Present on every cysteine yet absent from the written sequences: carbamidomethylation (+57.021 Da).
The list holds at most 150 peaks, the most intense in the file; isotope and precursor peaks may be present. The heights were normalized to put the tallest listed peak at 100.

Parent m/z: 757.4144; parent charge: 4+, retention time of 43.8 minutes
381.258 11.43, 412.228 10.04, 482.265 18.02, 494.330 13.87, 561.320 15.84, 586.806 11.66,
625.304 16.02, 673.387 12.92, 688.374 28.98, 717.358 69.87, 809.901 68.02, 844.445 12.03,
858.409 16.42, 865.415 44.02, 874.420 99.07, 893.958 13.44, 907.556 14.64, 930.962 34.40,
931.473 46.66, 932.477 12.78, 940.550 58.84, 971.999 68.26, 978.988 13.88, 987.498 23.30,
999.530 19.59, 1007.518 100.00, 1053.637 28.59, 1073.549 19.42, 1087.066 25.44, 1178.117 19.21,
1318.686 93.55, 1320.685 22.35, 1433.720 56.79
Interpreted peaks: 561.320 = y5 | 586.806 = y11 2+ | 1433.720 = y14 | 717.358 = y14 2+ | 809.901 = y16 2+ | 874.420 = y17 2+ | 930.962 = y18 2+ | 987.498 = y19 2+ | 673.387 = b6 | 940.550 = b9 | 1053.637 = b10 | 865.415 = y17-H2O 2+ | 978.988 = y19-NH3 2+ | 1318.686 = y26-NH3 2+
ID: LLFEVAPLGLLIENAGGFSSDGHKSVLDK
Estimated probability: 90%
Close rivals: nothing close
Molecular formula: C138H220N34O42
Precursor mass error: +5.3 ppm
Explained intensity: 56%
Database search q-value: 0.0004
Precursor neutral mass: 3025.628 Da
Residues the ladder does not order: L1-A6, P7-G9, N14-A15, G16-F18, S19-K24, S25-K29

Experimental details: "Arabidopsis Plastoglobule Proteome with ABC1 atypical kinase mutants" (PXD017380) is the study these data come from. The analysed material came from Arabidopsis thaliana. Sample conditions: strain: Col-0; time: 2.5 weeks growth; medium: soil, 16 hour photoperiod. For digestion, trypsin was used. Mass spectrometer: Q Exactive.